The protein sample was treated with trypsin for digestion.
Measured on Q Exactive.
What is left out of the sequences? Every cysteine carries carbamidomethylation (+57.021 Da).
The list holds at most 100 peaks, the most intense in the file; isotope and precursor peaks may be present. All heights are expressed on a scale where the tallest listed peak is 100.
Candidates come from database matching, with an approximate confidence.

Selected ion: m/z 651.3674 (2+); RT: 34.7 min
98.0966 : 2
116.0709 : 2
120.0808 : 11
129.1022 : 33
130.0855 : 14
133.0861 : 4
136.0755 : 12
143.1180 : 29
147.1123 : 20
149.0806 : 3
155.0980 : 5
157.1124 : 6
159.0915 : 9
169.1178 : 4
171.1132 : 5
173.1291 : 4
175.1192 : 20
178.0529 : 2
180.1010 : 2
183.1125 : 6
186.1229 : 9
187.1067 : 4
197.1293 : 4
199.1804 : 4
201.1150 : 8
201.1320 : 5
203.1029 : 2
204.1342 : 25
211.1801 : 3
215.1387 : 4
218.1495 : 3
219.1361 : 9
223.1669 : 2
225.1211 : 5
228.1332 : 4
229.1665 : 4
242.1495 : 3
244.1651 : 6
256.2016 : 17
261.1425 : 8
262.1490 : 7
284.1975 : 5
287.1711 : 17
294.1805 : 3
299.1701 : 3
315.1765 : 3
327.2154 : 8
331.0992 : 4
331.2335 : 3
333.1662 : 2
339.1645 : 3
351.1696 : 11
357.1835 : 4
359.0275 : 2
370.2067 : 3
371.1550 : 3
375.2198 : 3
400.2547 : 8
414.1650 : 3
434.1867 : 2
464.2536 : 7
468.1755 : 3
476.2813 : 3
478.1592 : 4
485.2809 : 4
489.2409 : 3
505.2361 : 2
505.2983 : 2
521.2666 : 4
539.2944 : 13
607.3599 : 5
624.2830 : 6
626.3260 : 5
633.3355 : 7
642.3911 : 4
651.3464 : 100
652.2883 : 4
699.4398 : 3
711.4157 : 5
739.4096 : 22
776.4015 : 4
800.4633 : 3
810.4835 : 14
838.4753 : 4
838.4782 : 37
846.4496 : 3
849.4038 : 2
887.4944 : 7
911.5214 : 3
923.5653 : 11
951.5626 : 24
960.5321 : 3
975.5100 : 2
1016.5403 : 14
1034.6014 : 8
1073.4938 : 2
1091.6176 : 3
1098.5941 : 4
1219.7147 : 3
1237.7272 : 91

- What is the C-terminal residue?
  The residue is lysine (K).

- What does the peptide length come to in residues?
  The peptide has 12 residues.

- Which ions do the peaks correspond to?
  y1 +K (147.1123), y2 +G (204.1342), y3 +M[+15.9949] (351.1696), y4 +L (464.2536), y9 (975.5100), b2 +GL (171.1132), b3 +R (327.2154), b5 +PD (539.2944), b6 +S (626.3260), b7 +I (739.4096), b7(2+) (370.2067), b8 +V (838.4782), b9 +L (951.5626), b9(2+) (476.2813), b10 +M[+15.9949] (1098.5941), y1-18 (129.1022), y1-17 (130.0855), y2-18 (186.1229), y2-17 (187.1067), y3-64 (287.1711), y4-64 (400.2547), y7-64 (699.4398), y9-64 (911.5214), b10-64 (1034.6014), b11-64 (1091.6176), a2 (143.1180), a7 (711.4157), a8 (810.4835), a9 (923.5653)

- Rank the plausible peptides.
  GLRPDSIVLM[+15.9949]GK, confident, 99%

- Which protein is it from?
  60S acidic ribosomal protein P0 (LOC112284913, A9RZU5, Physcomitrium patens), residues 47 to 58 (other genes whose proteins hold it: 1).